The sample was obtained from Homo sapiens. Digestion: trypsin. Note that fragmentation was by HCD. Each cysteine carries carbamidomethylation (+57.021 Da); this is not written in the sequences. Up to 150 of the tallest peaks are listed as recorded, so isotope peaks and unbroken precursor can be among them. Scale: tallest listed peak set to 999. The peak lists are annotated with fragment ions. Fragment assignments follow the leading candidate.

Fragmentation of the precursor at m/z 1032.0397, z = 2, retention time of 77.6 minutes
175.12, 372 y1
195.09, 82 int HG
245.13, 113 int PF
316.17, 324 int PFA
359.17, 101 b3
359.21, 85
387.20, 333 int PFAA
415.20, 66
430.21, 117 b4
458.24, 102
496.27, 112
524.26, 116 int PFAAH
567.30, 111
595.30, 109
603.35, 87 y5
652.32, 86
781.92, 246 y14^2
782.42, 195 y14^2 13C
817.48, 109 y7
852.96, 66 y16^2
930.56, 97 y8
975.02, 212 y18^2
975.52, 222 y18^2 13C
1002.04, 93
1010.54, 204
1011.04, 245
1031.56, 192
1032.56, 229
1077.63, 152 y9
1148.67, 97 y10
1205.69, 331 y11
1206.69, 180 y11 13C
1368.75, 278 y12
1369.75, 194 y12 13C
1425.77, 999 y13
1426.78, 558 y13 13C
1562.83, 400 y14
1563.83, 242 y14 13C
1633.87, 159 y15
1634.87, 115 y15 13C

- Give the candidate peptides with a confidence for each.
  (+43.01)-APFAAHGYGAFLTLSILDR - 0.99

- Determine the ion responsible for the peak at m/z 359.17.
  Assignment for m/z 359.17: b3, i.e. the first 3 residues (APF), charge 1+.

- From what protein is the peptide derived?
  Proteasome subunit beta type-2 (PSMB2, P49721), residues 127 to 145.